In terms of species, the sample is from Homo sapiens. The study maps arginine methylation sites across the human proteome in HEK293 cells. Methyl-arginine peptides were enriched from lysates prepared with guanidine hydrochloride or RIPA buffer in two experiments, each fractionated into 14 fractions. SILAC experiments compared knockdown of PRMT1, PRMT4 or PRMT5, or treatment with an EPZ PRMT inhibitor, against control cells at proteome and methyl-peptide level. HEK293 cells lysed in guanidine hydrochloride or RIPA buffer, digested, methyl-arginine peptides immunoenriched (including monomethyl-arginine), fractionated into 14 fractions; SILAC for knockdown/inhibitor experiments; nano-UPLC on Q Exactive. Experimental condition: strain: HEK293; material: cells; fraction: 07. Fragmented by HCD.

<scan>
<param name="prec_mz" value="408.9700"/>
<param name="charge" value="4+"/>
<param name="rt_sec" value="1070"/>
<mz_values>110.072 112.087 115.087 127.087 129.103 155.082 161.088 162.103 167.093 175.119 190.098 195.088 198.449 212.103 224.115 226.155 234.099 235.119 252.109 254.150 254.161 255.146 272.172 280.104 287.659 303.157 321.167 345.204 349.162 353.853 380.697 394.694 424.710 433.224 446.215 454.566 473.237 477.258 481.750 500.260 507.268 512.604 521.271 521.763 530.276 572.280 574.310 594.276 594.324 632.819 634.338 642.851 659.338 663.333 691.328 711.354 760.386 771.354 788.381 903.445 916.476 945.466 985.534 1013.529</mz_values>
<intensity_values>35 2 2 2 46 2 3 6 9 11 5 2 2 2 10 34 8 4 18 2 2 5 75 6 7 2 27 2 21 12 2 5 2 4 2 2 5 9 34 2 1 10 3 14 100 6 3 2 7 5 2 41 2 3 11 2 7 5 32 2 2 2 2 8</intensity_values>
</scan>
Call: PGGHPKPPHRGGGEPR
Match confidence: 99%
Precursor error: +7.1 ppm; Explained intensity: 73%; Observed mass: 1631.851 Da; Residues whose order the peaks leave open: H9-R10, G11-E14
Fragment ions: 175.119 -> y1; 272.172 -> y2; 572.280 -> y6; 433.224 -> y8 2+; 481.750 -> y9 2+; 530.276 -> y10 2+; 353.853 -> y10 3+; 594.324 -> y11 2+; 642.851 -> y12 2+; 512.604 -> y15 3+; 155.082 -> b2; 212.103 -> b3; 349.162 -> b4; 446.215 -> b5; 574.310 -> b6; 287.659 -> b6 2+; 454.566 -> b14 3+; 254.161 -> y2-H2O; 255.146 -> y2-NH3; 711.354 -> y7-NH3; 424.710 -> y8-NH3 2+; 945.466 -> y9-NH3; 473.237 -> y9-NH3 2+; 521.271 -> y10-H2O 2+; 521.763 -> y10-NH3 2+; 634.338 -> y12-NH3 2+; 127.087 -> a2; 321.167 -> a4; 167.093 -> int. GH-CO; 195.088 -> int. GH; 226.155 -> int. PK; 235.119 -> int. HP; 252.109 -> int. GGH; 110.072 -> Imm-H; 112.087 -> Imm-R-NH3